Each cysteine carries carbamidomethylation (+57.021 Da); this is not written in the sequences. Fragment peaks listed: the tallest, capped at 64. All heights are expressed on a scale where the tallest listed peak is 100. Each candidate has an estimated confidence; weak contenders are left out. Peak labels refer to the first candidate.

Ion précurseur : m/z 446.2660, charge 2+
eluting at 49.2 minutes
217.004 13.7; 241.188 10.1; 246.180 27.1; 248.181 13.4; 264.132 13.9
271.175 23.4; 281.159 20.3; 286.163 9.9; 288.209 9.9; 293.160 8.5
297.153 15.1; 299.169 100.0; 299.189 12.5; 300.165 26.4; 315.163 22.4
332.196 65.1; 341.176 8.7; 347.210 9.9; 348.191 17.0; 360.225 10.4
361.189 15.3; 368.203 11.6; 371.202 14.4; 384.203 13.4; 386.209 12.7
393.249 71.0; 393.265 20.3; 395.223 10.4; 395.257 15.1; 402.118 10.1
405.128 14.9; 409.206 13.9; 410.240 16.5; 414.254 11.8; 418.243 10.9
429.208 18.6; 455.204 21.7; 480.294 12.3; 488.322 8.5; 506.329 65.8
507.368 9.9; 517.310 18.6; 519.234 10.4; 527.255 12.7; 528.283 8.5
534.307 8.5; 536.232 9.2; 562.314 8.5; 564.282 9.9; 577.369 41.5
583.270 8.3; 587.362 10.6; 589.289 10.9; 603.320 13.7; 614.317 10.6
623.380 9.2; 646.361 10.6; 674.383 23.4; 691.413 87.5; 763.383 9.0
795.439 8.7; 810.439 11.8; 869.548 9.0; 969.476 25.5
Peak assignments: 246.18 [y2 +VK]; 393.25 [y3 +F]; 506.33 [y4 +L]; 577.37 [y5 +A]; 691.41 [y6 +N]; 315.16 [b3 +SLN]; 386.21 [b4 +A]; 646.36 [b6 +LF]; 488.32 [y4-H2O]; 674.38 [y6-NH3]; 297.15 [b3-H2O]; 299.17 [LNA internal]; 332.20 [ALF internal]; 360.23 [LFV internal]
Top candidate: SLNALFVK - 99%
Formula: C42H70N10O11 | Theoretical neutral mass: 890.5226 Da | Precursor mass error: -5.7 ppm | Share of listed intensity explained: 46% | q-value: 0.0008 | Protein: Mucin-19-like (LOC106588549, A0ABM3E283) | Order not fixed by the main ion series: S1-L2, V7-K8

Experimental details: The enzyme used for digestion was trypsin. Spectra from timsTOF Pro.